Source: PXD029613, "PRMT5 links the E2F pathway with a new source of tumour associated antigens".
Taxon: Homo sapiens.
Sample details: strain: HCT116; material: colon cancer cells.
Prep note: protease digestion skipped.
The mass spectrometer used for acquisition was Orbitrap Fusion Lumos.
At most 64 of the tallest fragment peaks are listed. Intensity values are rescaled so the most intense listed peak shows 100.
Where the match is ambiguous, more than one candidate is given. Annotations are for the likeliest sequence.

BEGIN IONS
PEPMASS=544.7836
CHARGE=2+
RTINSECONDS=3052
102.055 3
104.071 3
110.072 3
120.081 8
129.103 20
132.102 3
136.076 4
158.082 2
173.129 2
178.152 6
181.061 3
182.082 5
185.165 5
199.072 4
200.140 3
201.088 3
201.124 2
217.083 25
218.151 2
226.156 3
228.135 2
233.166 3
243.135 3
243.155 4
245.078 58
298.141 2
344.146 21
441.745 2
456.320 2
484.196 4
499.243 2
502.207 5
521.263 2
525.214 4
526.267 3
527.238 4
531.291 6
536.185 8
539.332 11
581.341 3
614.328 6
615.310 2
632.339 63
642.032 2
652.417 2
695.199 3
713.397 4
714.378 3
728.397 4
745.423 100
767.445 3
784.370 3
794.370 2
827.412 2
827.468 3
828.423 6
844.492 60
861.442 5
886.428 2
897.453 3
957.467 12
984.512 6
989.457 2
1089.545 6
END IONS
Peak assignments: 132.102 (y1), 531.291 (y4), 632.339 (y5), 745.423 (y6), 844.492 (y7), 245.078 (b2), 344.146 (b3), 714.378 (b6), 828.423 (b7), 957.467 (b8), 243.135 (y2-H2O), 614.328 (y5-H2O), 615.310 (y5-NH3), 728.397 (y6-NH3), 827.468 (y7-NH3), 217.083 (a2), 102.055 (imm(E))
ID: DEVITRNEL
Probability correct: 99%
Alternative assignments: none
PTMs: none
Theoretical neutral mass: 1087.5510 Da
Matched intensity: 67%
Bond coverage: 7 of 8
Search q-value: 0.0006
Residues the ladder does not order: D1-E2